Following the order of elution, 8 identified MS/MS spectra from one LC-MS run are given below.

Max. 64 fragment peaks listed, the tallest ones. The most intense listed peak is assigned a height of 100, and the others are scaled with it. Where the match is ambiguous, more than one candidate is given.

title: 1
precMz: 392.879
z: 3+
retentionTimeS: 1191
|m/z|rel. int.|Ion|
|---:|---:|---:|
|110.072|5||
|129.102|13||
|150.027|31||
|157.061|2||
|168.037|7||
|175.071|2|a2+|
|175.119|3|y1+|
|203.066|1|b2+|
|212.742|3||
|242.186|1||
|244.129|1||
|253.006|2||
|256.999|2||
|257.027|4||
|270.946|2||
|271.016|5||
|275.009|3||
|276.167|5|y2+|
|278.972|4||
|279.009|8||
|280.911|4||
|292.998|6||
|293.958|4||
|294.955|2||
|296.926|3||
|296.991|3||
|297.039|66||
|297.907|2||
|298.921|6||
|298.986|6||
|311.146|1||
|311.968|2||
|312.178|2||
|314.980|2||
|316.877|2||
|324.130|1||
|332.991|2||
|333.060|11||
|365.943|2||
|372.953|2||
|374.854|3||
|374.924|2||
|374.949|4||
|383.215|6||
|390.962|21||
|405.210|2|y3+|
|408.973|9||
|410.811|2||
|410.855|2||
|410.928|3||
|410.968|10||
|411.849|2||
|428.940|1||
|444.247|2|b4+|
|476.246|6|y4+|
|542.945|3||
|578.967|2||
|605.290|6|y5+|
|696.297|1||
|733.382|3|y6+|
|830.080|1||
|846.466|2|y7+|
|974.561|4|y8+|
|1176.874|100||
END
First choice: SDKLKEAETR
Posterior probability: 0.90
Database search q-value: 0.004 | Stretches of unproven order: S1-D2

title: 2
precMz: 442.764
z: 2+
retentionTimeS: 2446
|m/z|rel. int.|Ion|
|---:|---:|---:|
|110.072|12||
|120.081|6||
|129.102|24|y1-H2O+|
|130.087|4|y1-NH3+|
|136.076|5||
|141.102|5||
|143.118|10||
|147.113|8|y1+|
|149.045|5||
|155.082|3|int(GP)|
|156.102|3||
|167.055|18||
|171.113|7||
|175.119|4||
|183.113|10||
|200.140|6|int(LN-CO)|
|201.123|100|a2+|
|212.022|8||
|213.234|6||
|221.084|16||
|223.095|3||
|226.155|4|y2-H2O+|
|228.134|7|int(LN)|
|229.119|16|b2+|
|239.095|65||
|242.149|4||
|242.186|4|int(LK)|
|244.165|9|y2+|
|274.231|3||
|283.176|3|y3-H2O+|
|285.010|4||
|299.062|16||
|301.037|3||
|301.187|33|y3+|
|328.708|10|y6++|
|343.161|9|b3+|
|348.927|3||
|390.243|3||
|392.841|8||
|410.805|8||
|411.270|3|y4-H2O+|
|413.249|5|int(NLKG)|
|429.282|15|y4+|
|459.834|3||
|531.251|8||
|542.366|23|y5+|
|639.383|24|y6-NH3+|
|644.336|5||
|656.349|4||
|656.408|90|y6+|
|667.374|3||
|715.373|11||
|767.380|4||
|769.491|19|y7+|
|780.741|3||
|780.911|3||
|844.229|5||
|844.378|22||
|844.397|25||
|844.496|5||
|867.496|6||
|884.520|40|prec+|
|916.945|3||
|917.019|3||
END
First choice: DLNLKGPK
Posterior probability: 0.99
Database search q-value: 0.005 | Protein: Neuroblast differentiation-associated protein AHNAK (AHNAK, Q09666) | Species: Homo sapiens | Stretches of unproven order: none

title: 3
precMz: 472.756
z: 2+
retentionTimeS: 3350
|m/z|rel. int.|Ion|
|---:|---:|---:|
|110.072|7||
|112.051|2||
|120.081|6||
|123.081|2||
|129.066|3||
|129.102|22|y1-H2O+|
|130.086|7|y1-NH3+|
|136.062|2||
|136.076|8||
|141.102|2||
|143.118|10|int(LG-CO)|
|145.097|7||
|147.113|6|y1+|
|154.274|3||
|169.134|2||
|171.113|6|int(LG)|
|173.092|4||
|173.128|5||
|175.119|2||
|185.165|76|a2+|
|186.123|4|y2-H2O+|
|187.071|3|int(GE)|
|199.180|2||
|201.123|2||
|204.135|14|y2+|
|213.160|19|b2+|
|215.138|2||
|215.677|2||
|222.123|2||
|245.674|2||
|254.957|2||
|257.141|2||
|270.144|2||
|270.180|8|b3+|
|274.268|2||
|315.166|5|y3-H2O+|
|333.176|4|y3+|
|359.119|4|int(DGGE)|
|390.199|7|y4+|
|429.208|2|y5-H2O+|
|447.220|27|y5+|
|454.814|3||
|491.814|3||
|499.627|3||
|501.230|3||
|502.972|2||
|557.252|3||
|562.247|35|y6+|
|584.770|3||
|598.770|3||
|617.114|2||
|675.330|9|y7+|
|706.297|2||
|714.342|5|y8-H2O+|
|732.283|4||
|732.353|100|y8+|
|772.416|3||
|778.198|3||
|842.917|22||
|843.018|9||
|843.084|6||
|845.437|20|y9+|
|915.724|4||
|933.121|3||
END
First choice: VLGIDGGEGK
Posterior probability: 0.99
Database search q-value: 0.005 | Protein: Alcohol dehydrogenase 1 (ADH1, P00330) | Species: Saccharomyces cerevisiae | Stretches of unproven order: none

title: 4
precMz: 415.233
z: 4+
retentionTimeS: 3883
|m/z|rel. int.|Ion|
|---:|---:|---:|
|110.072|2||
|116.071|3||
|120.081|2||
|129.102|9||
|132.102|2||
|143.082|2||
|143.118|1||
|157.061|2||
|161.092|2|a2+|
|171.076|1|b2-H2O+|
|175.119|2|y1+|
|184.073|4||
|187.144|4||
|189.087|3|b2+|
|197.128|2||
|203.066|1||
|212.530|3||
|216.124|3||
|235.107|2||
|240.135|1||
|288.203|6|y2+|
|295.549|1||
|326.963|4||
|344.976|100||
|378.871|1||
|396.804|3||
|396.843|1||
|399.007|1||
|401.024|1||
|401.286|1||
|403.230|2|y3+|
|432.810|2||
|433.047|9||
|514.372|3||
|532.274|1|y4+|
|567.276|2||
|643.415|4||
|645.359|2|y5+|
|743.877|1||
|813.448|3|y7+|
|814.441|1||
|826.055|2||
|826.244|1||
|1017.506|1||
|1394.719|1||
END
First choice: STLSEKAKPALEDLR
Posterior probability: 0.90
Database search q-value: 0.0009 | Protein: Apolipoprotein A-I (APOA1, P02647) | Species: Homo sapiens | Stretches of unproven order: S1-T2, L3-K8, P9-A10

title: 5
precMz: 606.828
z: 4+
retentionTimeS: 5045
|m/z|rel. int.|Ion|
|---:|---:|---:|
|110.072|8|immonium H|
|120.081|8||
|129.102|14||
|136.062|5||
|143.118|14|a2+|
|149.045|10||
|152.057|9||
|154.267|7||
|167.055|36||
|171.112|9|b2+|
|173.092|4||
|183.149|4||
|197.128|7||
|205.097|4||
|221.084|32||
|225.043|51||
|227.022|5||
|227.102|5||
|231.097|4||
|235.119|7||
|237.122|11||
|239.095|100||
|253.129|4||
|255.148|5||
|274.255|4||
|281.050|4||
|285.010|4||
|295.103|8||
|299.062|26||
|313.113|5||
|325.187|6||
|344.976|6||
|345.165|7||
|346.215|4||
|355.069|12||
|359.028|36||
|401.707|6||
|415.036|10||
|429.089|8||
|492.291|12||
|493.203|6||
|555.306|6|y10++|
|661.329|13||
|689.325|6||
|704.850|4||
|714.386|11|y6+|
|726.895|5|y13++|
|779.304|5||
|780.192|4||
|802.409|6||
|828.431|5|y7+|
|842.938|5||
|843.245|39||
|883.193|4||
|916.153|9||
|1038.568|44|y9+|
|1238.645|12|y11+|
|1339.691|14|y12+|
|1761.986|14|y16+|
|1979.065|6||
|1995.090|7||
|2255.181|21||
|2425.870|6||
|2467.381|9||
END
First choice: VAPEEHPVLLTEAPLNPKANRE
Posterior probability: 0.90
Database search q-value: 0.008 | Stretches of unproven order: V1-A2, P3-H6, P7-L9, P14-L15, P17-E22

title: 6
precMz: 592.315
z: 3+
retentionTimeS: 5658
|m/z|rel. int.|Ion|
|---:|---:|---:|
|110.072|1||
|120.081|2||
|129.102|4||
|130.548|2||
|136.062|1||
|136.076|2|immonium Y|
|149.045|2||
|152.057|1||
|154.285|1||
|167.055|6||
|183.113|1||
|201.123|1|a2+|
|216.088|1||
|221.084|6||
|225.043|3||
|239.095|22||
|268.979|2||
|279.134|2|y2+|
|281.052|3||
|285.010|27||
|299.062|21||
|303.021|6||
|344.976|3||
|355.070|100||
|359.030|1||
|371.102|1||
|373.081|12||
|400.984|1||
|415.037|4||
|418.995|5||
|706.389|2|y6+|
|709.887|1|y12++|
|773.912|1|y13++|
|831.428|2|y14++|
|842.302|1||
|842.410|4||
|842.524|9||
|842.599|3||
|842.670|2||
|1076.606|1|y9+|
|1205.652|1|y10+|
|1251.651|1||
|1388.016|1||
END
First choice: IDQNVEELKGRLTPY
Posterior probability: 0.90
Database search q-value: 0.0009 | Protein: Apolipoprotein A-IV (APOA4, P06727) | Species: Homo sapiens | Stretches of unproven order: N4-V5, E7-K9, G10-T13, P14-Y15

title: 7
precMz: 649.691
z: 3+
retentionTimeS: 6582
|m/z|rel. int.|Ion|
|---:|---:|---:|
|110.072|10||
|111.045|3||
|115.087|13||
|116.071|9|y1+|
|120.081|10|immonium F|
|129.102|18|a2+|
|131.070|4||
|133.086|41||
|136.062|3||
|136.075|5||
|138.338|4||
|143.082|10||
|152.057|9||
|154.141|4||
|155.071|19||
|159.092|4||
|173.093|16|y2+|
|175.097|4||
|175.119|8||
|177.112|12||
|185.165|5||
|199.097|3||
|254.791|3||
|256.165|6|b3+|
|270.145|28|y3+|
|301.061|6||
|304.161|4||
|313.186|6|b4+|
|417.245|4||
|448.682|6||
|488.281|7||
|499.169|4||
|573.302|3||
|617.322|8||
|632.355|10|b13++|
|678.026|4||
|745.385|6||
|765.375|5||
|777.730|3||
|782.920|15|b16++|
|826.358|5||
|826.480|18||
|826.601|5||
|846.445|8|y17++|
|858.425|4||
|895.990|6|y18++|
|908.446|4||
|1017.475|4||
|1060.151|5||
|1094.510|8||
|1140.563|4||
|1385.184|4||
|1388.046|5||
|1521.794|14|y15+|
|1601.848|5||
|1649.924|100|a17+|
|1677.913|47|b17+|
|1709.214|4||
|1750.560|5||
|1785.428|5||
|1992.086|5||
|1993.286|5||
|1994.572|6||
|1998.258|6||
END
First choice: GVVGLPGQRGERGFPGLPGP
Posterior probability: 0.90
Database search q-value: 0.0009 | Protein: Collagen alpha-1(I) chain (COL1A1, P02452) | Species: Homo sapiens | Stretches of unproven order: G1-V2, P6-G13, F14-G16

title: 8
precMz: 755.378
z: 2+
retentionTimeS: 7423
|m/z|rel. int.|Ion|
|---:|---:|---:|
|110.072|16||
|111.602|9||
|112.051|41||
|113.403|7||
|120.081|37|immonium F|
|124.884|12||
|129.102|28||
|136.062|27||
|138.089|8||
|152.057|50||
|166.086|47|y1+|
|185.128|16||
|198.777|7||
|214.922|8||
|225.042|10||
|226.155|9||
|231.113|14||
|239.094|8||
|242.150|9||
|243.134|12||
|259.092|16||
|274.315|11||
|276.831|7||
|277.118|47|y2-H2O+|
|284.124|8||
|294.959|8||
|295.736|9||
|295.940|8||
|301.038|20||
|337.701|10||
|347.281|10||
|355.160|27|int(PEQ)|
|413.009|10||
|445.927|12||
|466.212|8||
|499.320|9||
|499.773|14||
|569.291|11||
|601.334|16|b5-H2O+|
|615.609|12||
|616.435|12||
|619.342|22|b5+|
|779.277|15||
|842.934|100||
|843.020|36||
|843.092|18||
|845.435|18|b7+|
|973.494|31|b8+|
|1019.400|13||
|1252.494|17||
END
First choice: KIEFTPEQIEEF
Posterior probability: 0.90
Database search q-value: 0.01 | Protein: Myosin light chain 3 (MYL3, P08590) | Species: Homo sapiens | Stretches of unproven order: K1-T5, P6-E7, I9-E11

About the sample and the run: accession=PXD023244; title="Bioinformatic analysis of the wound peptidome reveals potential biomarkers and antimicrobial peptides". Organism: Homo sapiens. The study characterizes the low molecular weight peptidome of human wound fluids (sterile acute drainage fluid after mastectomy, and dressing fluid from non-infected and infected facial skin graft wounds) to find biomarkers and antimicrobial peptides. Wound fluid mixed with 8 M urea plus RapiGest, 30 kDa cut-off filtration, filtrate peptides analysed by C18 nanoLC-MS/MS on Orbitrap Fusion or Q Exactive HF-X, top-20 data-dependent acquisition, label free. Conditions of this sample: material: wound fluid; method: Q Exactive HF-X, label free, data-dependent acquisition. Enzyme: none (no digestion step).